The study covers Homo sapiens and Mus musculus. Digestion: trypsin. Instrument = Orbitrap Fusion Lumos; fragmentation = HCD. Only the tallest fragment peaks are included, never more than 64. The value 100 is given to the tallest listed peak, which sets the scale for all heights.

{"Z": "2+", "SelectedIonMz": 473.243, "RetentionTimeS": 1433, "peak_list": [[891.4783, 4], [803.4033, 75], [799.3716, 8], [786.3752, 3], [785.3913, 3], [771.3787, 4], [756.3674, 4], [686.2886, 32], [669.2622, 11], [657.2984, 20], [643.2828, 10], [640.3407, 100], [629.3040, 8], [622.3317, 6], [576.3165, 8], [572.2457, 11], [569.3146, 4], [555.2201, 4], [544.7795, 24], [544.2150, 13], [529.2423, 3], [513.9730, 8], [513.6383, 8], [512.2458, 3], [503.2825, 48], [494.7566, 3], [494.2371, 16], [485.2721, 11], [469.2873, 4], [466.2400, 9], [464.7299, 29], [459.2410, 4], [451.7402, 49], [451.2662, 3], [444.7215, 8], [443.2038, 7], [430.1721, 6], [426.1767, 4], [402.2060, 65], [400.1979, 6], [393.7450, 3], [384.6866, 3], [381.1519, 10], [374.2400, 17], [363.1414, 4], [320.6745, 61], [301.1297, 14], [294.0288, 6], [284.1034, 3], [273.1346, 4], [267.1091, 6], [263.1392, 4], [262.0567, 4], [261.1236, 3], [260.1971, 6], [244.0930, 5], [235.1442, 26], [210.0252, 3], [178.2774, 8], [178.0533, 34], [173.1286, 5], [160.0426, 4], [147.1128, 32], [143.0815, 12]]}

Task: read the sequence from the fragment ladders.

Neutral mass 944.471 Da (precursor m/z 473.243, 2+).

Beginning at water plus a proton (19.018), read the y ions from the C-terminus:
y1 147.1128: +128.0950 = K
y2 260.1971: +113.0843 = L/I
y3 374.2400: +114.0429 = N
y4 503.2825: +129.0425 = E
y5 640.3407: +137.0582 = H
y6 803.4033: +163.0626 = Y
From: last y ion; to: whole peptide (MH+); difference: 142.08 = perhaps A + A

b fragments, read from the N-terminus, starting with one proton (1.007):
b ion 143.0815: +142.0742 = perhaps A + A
b ion 443.2038: +300.1223 = a gap that could be H + Y, or N + W
b ion 572.2457: +129.0419 = E
b ion 686.2886: +114.0429 = N
b ion 799.3716: +113.0830 = L/I
Beyond the last b ion, up to the whole peptide (MH+, less water): 128.10 = K

Partial sequence: [142.0742]YHENLK. Mass does not tell L from I, so L stands for either.

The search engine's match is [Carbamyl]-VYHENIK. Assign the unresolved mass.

The gap of 142.0742 is [Carbamyl]-V, calculated 142.074.
Total: 944.472 Da calculated, 944.471 Da from the precursor.

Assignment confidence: 85%
Marked peaks:
143.0815: b1
147.1128: y1
244.0930: internal EN
260.1971: y2
267.1091: internal HE
273.1346: internal YH-CO
301.1297: internal YH
320.6745: y5++
363.1414: internal HEN-H2O
374.2400: y3
381.1519: internal HEN
402.2060: y6++
430.1721: internal YHE
443.2038: b3
464.7299: precursor-NH3++
485.2721: y4-H2O
494.2371: internal HENI
503.2825: y4
544.2150: internal YHEN
572.2457: b4
622.3317: y5-H2O
640.3407: y5
669.2622: b5-NH3
686.2886: b5
771.3787: a6
785.3913: y6-H2O
786.3752: y6-NH3
799.3716: b6
803.4033: y6